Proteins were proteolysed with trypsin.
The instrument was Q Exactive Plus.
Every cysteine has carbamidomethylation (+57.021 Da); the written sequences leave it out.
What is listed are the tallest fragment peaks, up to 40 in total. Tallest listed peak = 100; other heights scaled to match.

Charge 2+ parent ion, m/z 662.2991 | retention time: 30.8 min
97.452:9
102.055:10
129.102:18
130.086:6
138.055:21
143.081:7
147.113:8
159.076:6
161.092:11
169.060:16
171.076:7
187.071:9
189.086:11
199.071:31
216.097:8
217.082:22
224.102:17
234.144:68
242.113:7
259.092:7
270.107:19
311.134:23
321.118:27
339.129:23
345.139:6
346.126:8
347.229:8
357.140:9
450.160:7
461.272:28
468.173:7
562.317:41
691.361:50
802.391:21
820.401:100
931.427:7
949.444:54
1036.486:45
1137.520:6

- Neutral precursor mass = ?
  1322.584 Da. Working: subtract the proton mass 1.00728 from the m/z, then multiply by 2.

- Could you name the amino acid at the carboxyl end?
  K, that is, lysine.

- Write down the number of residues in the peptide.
  Peptide length = 12 residues.

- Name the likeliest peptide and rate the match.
  EGTSEEETNLSK
Reliability: 99%

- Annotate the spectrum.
  102.055 [a1] | 129.102 [y1-H2O] | 130.086 [y1-NH3] | 147.113 [y1] | 159.076 [a2] | 161.092 [int. TS-CO] | 169.060 [b2-H2O] | 171.076 [int. TS-H2O] | 187.071 [b2] | 189.086 [int. TS] | 199.071 [int. SE-H2O] | 216.097 [int. TN] | 217.082 [int. SE] | 234.144 [y2] | 259.092 [int. EE] | 270.107 [b3-H2O] | 345.139 [int. ETN] | 346.126 [int. SEE] | 347.229 [y3] | 357.140 [b4-H2O] | 461.272 [y4] | 562.317 [y5] | 691.361 [y6] | 802.391 [y7-H2O] | 820.401 [y7] | 931.427 [y8-H2O] | 949.444 [y8] | 1036.486 [y9] | 1137.520 [y10]